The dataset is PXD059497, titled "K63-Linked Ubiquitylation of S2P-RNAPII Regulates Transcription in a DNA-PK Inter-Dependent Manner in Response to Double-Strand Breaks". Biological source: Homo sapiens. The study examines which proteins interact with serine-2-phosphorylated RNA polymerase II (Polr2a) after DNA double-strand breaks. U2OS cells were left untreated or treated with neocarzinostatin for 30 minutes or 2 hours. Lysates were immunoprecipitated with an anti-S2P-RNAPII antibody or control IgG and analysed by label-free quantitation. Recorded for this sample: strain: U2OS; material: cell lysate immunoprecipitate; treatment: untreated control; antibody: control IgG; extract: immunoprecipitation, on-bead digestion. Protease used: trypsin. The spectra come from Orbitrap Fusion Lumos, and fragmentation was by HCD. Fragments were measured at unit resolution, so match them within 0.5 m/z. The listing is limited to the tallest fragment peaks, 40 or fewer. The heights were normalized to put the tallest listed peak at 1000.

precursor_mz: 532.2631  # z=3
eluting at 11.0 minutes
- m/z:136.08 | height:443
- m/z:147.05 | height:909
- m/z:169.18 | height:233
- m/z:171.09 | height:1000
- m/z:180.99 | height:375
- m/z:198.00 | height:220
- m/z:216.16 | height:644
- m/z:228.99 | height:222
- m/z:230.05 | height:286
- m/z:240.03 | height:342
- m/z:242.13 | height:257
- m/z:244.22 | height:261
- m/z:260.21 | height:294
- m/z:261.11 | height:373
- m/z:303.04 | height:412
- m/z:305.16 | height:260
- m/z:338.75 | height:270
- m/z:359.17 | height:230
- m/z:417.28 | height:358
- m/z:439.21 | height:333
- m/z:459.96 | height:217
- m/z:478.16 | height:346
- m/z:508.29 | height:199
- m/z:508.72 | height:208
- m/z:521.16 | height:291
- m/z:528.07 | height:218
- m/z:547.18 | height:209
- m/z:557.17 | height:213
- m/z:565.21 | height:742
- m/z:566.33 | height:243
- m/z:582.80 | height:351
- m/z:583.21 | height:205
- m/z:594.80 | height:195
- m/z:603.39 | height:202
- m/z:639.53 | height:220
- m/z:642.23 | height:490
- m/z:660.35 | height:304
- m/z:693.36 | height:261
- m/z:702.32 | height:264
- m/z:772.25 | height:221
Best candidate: QSSQDNELKSSMLK
Confidence: 0.99
Modified residues: none | Theoretical neutral mass: 1593.7668 Da | Mass error: +0.4 ppm | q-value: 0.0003 | Taxon: Homo sapiens | Stretches of unproven order: Q1-S2, D5-N6, E7-L8, S11-M12
Annotation:
- m/z:136.08 | height:443 | ion:?
- m/z:147.05 | height:909 | ion:y1
- m/z:169.18 | height:233 | ion:?
- m/z:171.09 | height:1000 | ion:?
- m/z:180.99 | height:375 | ion:?
- m/z:198.00 | height:220 | ion:b2-H2O
- m/z:216.16 | height:644 | ion:b2
- m/z:228.99 | height:222 | ion:?
- m/z:230.05 | height:286 | ion:?
- m/z:240.03 | height:342 | ion:?
- m/z:242.13 | height:257 | ion:y2-H2O
- m/z:244.22 | height:261 | ion:?
- m/z:260.21 | height:294 | ion:y2
- m/z:261.11 | height:373 | ion:?
- m/z:303.04 | height:412 | ion:b3
- m/z:305.16 | height:260 | ion:?
- m/z:338.75 | height:270 | ion:?
- m/z:359.17 | height:230 | ion:?
- m/z:417.28 | height:358 | ion:?
- m/z:439.21 | height:333 | ion:?
- m/z:459.96 | height:217 | ion:?
- m/z:478.16 | height:346 | ion:y4
- m/z:508.29 | height:199 | ion:?
- m/z:508.72 | height:208 | ion:?
- m/z:521.16 | height:291 | ion:?
- m/z:528.07 | height:218 | ion:b5-H2O
- m/z:547.18 | height:209 | ion:y5-H2O
- m/z:557.17 | height:213 | ion:?
- m/z:565.21 | height:742 | ion:y5
- m/z:566.33 | height:243 | ion:y5 M+1
- m/z:582.80 | height:351 | ion:y10++
- m/z:583.21 | height:205 | ion:?
- m/z:594.80 | height:195 | ion:?
- m/z:603.39 | height:202 | ion:?
- m/z:639.53 | height:220 | ion:?
- m/z:642.23 | height:490 | ion:b6-H2O
- m/z:660.35 | height:304 | ion:b6
- m/z:693.36 | height:261 | ion:y6
- m/z:702.32 | height:264 | ion:?
- m/z:772.25 | height:221 | ion:?